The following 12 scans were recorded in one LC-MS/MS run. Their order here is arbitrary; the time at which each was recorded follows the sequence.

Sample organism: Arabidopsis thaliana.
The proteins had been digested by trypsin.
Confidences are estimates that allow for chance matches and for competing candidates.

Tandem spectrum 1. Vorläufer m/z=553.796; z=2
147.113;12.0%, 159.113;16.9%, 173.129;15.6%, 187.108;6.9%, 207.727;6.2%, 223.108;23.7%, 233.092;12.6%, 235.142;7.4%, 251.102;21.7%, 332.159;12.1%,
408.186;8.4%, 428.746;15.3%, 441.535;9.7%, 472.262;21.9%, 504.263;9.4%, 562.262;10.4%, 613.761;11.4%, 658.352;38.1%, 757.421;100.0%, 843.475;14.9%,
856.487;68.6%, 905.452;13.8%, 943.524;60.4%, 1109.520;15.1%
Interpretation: YSVVERPEK
Reliability: 99%
Alternatives: none close
Identified fragments:
- 147.113: y(1)
- 159.113: internal SV-CO
- 187.108: internal SV
- 223.108: a(2)
- 233.092: b(2)-H2O
- 251.102: b(2)
- 332.159: b(3)-H2O
- 428.746: y(7)++
- 472.262: y(8)++
- 658.352: y(5)
- 757.421: y(6)
- 856.487: y(7)
- 943.524: y(8)
RT: 17.0 min

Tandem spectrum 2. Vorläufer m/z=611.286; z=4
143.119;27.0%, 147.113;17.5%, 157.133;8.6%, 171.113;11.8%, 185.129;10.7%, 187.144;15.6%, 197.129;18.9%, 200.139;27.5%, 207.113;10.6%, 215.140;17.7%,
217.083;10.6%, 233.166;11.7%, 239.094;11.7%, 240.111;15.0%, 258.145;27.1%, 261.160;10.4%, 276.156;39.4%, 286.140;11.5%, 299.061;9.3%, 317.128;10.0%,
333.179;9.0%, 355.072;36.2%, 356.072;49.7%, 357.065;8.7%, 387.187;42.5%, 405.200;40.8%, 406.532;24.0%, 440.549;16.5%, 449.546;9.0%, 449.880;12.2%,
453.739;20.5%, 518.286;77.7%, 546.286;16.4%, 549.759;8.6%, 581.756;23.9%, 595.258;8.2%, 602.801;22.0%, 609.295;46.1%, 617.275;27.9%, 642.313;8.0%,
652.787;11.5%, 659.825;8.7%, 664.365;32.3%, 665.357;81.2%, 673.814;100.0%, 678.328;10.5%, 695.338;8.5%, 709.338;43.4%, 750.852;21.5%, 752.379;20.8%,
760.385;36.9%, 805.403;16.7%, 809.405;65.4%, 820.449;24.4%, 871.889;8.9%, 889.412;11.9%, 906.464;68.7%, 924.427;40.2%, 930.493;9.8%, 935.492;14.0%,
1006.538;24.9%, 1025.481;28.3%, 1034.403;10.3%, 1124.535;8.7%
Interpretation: IAKPVM[Oxidation]NHYM[Oxidation]EATDGSFIEEK
Reliability: 98%
Alternatives: none close
Identified fragments:
- 147.113: y(1)
- 157.133: a(2)
- 185.129: b(2)
- 197.129: b(4)-NH3++
- 200.139: internal AK
- 217.083: internal TD
- 233.166: internal FI-CO
- 258.145: y(2)-H2O
- 261.160: internal FI
- 276.156: y(2)
- 333.179: y(5)++
- 387.187: y(3)-H2O
- 405.200: y(3)
- 406.532: b(10)+++
- 449.546: b(11)+++
- 449.880: b(11)+++ M+1
- 518.286: y(4)
- 609.295: b(10)++
- 665.357: y(5)
- 673.814: b(11)++
- 709.338: b(12)++
- 750.852: b(13)-H2O++
- 752.379: y(6)
- 809.405: y(7)
- 924.427: y(8)
- 1025.481: y(9)
RT: 28.7 min

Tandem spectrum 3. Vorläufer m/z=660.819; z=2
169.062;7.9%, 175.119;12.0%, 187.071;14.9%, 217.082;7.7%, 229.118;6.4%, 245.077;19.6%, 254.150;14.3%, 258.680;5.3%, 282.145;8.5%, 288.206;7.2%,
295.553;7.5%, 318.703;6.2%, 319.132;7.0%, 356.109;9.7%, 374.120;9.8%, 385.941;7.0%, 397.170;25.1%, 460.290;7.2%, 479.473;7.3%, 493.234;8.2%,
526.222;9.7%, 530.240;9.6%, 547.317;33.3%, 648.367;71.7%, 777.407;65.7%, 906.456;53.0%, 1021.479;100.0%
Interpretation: EGIDEETSTALR
Reliability: 99%
Alternatives: none close
Identified fragments:
- 169.062: b(2)-H2O
- 175.119: y(1)
- 187.071: b(2)
- 217.082: internal DE-CO
- 229.118: internal ID
- 245.077: internal DE
- 282.145: b(3)-H2O
- 288.206: y(2)
- 356.109: internal DEE-H2O
- 374.120: internal DEE
- 397.170: b(4)-H2O
- 460.290: y(4)
- 526.222: b(5)-H2O
- 547.317: y(5)
- 648.367: y(6)
- 777.407: y(7)
- 906.456: y(8)
- 1021.479: y(9)
RT: 25.5 min

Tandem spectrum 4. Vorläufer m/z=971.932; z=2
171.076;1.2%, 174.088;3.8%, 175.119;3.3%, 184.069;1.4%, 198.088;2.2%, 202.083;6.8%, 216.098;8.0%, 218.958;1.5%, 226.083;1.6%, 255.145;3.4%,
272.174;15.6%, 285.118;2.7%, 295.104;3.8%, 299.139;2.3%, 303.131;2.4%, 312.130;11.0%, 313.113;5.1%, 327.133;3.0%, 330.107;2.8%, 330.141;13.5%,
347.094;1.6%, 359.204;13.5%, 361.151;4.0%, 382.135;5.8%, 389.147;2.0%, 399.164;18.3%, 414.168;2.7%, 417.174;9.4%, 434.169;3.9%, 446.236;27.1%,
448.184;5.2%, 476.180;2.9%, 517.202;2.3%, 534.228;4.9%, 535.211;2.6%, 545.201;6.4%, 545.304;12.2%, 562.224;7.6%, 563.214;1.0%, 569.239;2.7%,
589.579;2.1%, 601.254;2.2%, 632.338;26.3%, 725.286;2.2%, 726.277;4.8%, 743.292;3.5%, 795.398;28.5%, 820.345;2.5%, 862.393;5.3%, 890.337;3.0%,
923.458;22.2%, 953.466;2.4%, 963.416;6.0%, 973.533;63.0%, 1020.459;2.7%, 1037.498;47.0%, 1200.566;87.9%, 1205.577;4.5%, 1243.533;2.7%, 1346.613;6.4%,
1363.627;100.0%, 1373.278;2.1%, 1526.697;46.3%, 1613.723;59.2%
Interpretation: NSQSYYYNQYSVSSPR
Reliability: 99%
Alternatives: none close
Identified fragments:
- 174.088: a(2)
- 175.119: y(1)
- 184.069: b(2)-H2O
- 198.088: internal SQ-H2O
- 202.083: b(2)
- 216.098: internal SQ
- 255.145: y(2)-NH3
- 272.174: y(2)
- 285.118: internal SQS-H2O
- 299.139: internal YY-CO
- 303.131: internal SQS
- 312.130: b(3)-H2O
- 313.113: b(3)-NH3
- 327.133: internal YY
- 330.141: b(3)
- 359.204: y(3)
- 399.164: b(4)-H2O
- 414.168: internal SYY
- 417.174: b(4)
- 446.236: y(4)
- 545.304: y(5)
- 562.224: b(5)-H2O
- 563.214: b(5)-NH3
- 569.239: internal YYNQ
- 632.338: y(6)
- 725.286: b(6)-H2O
- 726.277: b(6)-NH3
- 795.398: y(7)
- 862.393: y(14)-H2O++
- 923.458: y(8)
- 963.416: prec-NH3++
- 1037.498: y(9)
- 1200.566: y(10)
- 1346.613: y(11)-NH3
- 1363.627: y(11)
- 1526.697: y(12)
- 1613.723: y(13)
RT: 29.1 min

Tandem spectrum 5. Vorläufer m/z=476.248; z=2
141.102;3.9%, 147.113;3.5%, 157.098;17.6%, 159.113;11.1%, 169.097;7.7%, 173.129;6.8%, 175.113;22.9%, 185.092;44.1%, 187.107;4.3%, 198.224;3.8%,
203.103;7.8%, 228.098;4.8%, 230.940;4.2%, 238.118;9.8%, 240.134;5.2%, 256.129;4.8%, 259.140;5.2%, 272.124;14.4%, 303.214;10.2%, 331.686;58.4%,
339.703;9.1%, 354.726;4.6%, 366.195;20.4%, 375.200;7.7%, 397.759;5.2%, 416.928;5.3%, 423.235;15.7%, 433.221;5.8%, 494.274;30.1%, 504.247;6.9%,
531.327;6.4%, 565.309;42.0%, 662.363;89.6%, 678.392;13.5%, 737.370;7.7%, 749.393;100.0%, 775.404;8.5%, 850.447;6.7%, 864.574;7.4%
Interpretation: TTSPAAFTR
Reliability: 99%
Alternatives: none close
Identified fragments:
- 141.102: internal PA-CO
- 169.097: internal PA
- 185.092: b(2)-H2O
- 203.103: b(2)
- 238.118: internal SPA-H2O
- 240.134: internal PAA
- 256.129: internal SPA
- 259.140: y(2)-NH3
- 272.124: b(3)-H2O
- 331.686: y(6)++
- 366.195: y(7)-H2O++
- 375.200: y(7)++
- 423.235: y(3)
- 494.274: y(4)
- 565.309: y(5)
- 662.363: y(6)
- 749.393: y(7)
- 850.447: y(8)
RT: 19.8 min

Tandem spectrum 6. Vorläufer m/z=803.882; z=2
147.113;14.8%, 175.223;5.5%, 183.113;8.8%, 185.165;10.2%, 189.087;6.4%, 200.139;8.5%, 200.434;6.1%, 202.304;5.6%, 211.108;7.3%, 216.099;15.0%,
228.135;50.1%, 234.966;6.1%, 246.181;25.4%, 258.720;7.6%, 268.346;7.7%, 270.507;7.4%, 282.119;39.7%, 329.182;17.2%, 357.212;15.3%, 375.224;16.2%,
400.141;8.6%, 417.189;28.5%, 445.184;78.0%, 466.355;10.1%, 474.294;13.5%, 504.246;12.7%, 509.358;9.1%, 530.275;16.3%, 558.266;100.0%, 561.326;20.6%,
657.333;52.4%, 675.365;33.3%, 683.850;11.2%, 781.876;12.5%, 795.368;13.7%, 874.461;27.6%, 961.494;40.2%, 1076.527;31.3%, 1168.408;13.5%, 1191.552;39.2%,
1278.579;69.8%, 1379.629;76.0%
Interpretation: INTSDDSAQNSVEVK
Reliability: 99%
Alternatives: none close
Identified fragments:
- 147.113: y(1)
- 189.087: internal TS
- 200.139: a(2)
- 211.108: b(2)-NH3
- 216.099: internal NT
- 228.135: b(2)
- 246.181: y(2)
- 329.182: b(3)
- 357.212: y(3)-H2O
- 375.224: y(3)
- 474.294: y(4)
- 561.326: y(5)
- 675.365: y(6)
- 795.368: prec-NH3++
- 874.461: y(8)
- 961.494: y(9)
- 1076.527: y(10)
- 1191.552: y(11)
- 1278.579: y(12)
- 1379.629: y(13)
RT: 19.4 min

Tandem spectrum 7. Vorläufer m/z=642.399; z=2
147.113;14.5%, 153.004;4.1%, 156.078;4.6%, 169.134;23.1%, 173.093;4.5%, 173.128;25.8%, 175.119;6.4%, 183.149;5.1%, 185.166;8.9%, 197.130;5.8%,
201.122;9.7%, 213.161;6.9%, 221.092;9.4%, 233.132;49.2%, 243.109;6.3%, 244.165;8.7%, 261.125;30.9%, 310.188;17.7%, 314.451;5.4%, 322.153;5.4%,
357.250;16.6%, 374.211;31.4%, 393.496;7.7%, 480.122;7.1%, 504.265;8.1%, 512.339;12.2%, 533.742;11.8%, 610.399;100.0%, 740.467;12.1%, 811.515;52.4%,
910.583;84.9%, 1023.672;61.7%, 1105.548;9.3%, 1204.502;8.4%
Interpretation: M[Oxidation]IIVANRLPLK
Reliability: 99%
Alternatives: none close
Identified fragments:
- 147.113: y(1)
- 185.166: internal IV-CO
- 197.130: b(2)-CH4SO
- 213.161: internal IV
- 233.132: a(2)
- 261.125: b(2)
- 357.250: y(3)
- 374.211: b(3)
- 512.339: y(9)++
- 610.399: prec-CH4SO++
- 811.515: y(7)
- 910.583: y(8)
- 1023.672: y(9)
RT: 33.8 min

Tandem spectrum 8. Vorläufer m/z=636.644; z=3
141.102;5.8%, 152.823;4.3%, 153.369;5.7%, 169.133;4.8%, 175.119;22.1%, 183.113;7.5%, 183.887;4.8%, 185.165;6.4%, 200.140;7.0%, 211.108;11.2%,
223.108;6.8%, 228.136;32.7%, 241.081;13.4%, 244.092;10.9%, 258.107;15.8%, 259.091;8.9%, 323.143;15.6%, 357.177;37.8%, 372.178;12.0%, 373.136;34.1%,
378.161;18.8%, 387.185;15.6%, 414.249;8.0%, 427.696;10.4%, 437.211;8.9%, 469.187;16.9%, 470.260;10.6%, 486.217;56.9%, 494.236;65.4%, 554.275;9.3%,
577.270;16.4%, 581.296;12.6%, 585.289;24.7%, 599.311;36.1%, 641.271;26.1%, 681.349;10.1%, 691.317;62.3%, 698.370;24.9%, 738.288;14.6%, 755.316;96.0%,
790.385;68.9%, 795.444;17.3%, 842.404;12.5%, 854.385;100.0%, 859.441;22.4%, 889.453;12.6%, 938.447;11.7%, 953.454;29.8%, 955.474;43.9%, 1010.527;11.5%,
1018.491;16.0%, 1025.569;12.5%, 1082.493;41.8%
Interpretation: INEEIVQEVVNM[Oxidation]GFDR
Reliability: 99%
Alternatives: none close
Identified fragments:
- 175.119: y(1)
- 200.140: a(2)
- 211.108: b(2)-NH3
- 228.136: b(2)
- 241.081: internal EE-H2O
- 244.092: internal NE
- 258.107: internal QE
- 259.091: internal EE
- 357.177: b(3)
- 372.178: internal EEI
- 373.136: internal NEE
- 378.161: y(6)++
- 427.696: y(7)++
- 437.211: y(3)
- 469.187: b(4)-NH3
- 470.260: internal EIVQ
- 486.217: b(4)
- 494.236: y(4)
- 577.270: y(5)-CH4SO
- 581.296: b(5)-H2O
- 599.311: b(5)
- 641.271: y(5)
- 681.349: b(6)-NH3
- 691.317: y(6)-CH4SO
- 698.370: b(6)
- 738.288: y(6)-NH3
- 755.316: y(6)
- 790.385: y(7)-CH4SO
- 854.385: y(7)
- 889.453: y(8)-CH4SO
- 938.447: b(8)-NH3
- 953.454: y(8)
- 955.474: b(8)
- 1018.491: y(9)-CH4SO
- 1082.493: y(9)
RT: 43.0 min

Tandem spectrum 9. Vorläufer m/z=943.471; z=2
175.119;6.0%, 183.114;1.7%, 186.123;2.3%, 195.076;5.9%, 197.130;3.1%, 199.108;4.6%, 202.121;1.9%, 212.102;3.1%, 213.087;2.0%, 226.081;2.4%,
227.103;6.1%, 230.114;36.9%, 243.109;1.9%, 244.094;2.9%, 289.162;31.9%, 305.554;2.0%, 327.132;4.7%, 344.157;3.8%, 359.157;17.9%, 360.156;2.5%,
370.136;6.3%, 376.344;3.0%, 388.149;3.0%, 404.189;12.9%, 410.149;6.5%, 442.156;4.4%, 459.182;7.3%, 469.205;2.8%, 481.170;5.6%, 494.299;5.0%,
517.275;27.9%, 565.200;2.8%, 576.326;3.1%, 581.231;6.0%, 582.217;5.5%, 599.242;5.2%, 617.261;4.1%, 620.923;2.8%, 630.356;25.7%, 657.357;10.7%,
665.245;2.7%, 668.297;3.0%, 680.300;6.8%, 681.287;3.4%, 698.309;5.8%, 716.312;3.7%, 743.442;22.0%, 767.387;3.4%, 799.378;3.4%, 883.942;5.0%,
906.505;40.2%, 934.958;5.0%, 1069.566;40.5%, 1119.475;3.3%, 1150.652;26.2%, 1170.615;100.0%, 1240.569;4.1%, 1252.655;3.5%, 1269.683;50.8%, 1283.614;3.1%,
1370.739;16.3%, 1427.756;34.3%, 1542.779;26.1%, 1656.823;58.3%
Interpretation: TQNDGTVTYYLILDNR
Reliability: 99%
Alternatives: none close
Identified fragments:
- 175.119: y(1)
- 202.121: a(2)
- 212.102: b(2)-H2O
- 213.087: b(2)-NH3
- 230.114: b(2)
- 243.109: internal QN
- 289.162: y(2)
- 327.132: b(3)-NH3
- 344.157: b(3)
- 388.149: internal NDGT
- 404.189: y(3)
- 442.156: b(4)-NH3
- 459.182: b(4)
- 517.275: y(4)
- 599.242: b(6)-H2O
- 630.356: y(5)
- 698.309: b(7)-H2O
- 743.442: y(6)
- 883.942: y(15)-H2O++
- 906.505: y(7)
- 934.958: prec-NH3++
- 1069.566: y(8)
- 1170.615: y(9)
- 1252.655: y(10)-NH3
- 1269.683: y(10)
- 1370.739: y(11)
- 1427.756: y(12)
- 1542.779: y(13)
- 1656.823: y(14)
RT: 40.6 min

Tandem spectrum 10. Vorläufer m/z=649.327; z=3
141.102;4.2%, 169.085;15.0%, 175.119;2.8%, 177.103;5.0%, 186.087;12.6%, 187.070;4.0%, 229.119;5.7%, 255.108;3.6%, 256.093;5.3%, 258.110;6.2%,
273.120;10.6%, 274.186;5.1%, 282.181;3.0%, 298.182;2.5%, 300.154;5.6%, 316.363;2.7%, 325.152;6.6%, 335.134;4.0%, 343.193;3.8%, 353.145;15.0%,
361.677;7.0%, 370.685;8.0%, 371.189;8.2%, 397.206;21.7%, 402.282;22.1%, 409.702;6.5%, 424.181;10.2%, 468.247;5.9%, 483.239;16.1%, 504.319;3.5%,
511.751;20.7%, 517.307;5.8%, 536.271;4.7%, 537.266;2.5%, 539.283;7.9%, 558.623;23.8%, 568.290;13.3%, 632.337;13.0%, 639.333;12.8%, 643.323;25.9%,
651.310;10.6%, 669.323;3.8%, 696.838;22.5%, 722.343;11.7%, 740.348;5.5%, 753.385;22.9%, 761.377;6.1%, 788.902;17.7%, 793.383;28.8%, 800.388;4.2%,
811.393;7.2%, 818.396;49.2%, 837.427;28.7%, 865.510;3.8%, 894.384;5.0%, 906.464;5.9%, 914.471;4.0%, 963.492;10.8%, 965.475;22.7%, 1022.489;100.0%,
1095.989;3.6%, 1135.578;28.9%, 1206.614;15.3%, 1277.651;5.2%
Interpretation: QGSPALDAALGFGEDDVRK
Reliability: 99%
Alternatives: none close
Identified fragments:
- 186.087: b(2)
- 187.070: internal DA
- 229.119: internal LD
- 255.108: b(3)-H2O
- 256.093: b(3)-NH3
- 258.110: internal DAA
- 273.120: b(3)
- 282.181: internal PAL
- 300.154: internal ALD
- 353.145: b(4)-NH3
- 371.189: internal ALDA
- 397.206: internal PALD
- 402.282: y(3)
- 409.702: y(7)++
- 424.181: b(5)-NH3
- 468.247: internal PALDA
- 483.239: y(8)++
- 511.751: y(9)++
- 517.307: y(4)
- 537.266: b(6)-NH3
- 539.283: internal PALDAA
- 558.623: y(16)+++
- 568.290: y(10)++
- 632.337: y(5)
- 639.333: y(12)++
- 643.323: prec-H2O+++
- 651.310: b(7)-H2O
- 669.323: b(7)
- 696.838: y(13)++
- 722.343: b(8)-H2O
- 740.348: b(8)
- 753.385: y(14)++
- 761.377: y(6)
- 788.902: y(15)++
- 793.383: b(9)-H2O
- 800.388: y(7)-H2O
- 811.393: b(9)
- 818.396: y(7)
- 837.427: y(16)++
- 906.464: b(10)-H2O
- 963.492: b(11)-H2O
- 965.475: y(8)
- 1022.489: y(9)
- 1135.578: y(10)
- 1206.614: y(11)
- 1277.651: y(12)
RT: 37.6 min

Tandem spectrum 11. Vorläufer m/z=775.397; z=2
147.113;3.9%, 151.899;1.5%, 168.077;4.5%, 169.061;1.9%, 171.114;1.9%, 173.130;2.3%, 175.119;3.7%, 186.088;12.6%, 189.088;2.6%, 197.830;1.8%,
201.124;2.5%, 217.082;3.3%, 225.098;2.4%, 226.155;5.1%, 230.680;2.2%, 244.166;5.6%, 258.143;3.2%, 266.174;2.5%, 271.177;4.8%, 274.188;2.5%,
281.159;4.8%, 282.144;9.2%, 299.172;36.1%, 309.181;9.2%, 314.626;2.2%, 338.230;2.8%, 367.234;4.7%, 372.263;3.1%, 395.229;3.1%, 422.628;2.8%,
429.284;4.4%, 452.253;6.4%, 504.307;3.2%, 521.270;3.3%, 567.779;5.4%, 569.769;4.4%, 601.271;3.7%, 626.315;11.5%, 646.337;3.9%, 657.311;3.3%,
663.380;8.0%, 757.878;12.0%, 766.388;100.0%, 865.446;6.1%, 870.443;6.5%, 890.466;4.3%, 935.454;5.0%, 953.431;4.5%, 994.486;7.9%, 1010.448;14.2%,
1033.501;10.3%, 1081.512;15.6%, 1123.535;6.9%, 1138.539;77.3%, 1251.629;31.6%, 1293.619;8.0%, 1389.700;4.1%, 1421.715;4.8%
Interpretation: QGLLGSESDFSGPKK
Reliability: 95%
Alternatives: none close
Identified fragments:
- 147.113: y(1)
- 168.077: b(2)-H2O
- 169.061: b(2)-NH3
- 171.114: internal GL
- 186.088: b(2)
- 189.088: internal SE-CO
- 217.082: internal SE
- 226.155: internal PK
- 258.143: internal LGS
- 271.177: a(3)
- 281.159: b(3)-H2O
- 282.144: b(3)-NH3
- 299.172: b(3)
- 372.263: y(3)
- 395.229: b(4)-NH3
- 429.284: y(4)
- 452.253: b(5)-NH3
- 569.769: y(11)++
- 626.315: y(12)++
- 663.380: y(6)
- 766.388: prec-H2O++
- 865.446: y(8)
- 994.486: y(9)
- 1081.512: y(10)
- 1138.539: y(11)
- 1251.629: y(12)
- 1421.715: y(14)
RT: 30.7 min

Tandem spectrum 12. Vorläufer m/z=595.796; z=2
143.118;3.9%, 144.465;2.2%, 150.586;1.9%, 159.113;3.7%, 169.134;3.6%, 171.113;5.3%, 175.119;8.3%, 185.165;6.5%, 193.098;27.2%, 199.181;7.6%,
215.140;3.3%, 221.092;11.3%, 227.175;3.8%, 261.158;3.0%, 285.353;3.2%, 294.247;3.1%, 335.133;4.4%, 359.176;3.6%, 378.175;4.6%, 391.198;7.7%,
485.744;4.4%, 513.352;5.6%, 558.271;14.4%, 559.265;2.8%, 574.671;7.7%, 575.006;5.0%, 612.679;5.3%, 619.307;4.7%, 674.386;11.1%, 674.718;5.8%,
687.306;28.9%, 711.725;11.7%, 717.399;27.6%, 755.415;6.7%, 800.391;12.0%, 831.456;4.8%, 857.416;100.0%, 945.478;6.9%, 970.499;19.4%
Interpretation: GYIGLEYYGR
Reliability: 99%
Alternatives: none close
Identified fragments:
- 143.118: internal IG-CO
- 171.113: internal IG
- 175.119: y(1)
- 193.098: a(2)
- 221.092: b(2)
- 378.175: y(3)-NH3
- 391.198: b(4)
- 558.271: y(4)
- 687.306: y(5)
- 800.391: y(6)
- 857.416: y(7)
- 970.499: y(8)
RT: 33.8 min